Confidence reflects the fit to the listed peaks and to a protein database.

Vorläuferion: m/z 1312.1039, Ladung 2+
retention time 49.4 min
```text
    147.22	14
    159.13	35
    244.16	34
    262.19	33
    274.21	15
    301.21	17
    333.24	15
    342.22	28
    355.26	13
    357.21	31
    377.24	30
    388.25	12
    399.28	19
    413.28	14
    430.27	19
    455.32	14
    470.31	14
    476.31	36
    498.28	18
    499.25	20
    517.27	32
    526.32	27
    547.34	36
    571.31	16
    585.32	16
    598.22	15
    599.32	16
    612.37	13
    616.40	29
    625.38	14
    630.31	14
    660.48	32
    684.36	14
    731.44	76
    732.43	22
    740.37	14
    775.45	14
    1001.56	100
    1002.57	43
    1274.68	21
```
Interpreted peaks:
- 147.22: y1 +K
- 262.19: y2 +D
- 377.24: y3 +D
- 476.31: y4 +V
- 547.34: y5 +A
- 660.48: y6 +L
- 775.45: y7 +D
- 1001.56: y9 +PE
- 1274.68: y12 +GTD
- 616.40: b5
- 244.16: y2-H2O
- 355.26: b3-H2O
- 470.31: b4-NH3
- 598.22: b5-H2O
- 599.32: b5-NH3
- 159.13: imm W
- 1002.57: y9 iso1
Call: VSWNEILQDTYGTDPEDLAVDDK (good)
Modifications: none | Matched intensity: 52% | Cleavages seen: 10 of 22 | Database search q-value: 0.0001 | Protein match: Reticulocalbin-3 (LOC410216, A0A7M7R7I1) | Residues: 145-167 | Taxon: Apis mellifera | Order taken from the database: V1-E5, I6-Y11, G12-D14, P15-E16

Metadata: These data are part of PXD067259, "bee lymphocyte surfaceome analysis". The biological material was derived from Apis mellifera. Conditions of this sample: material: hemocytes; extract: cell-surface tryptic shaving peptides. The digest was prepared with trypsin. Mass spectrometer Orbitrap Exploris 240, fragmentation HCD. Fragment tolerance: 0.5 m/z.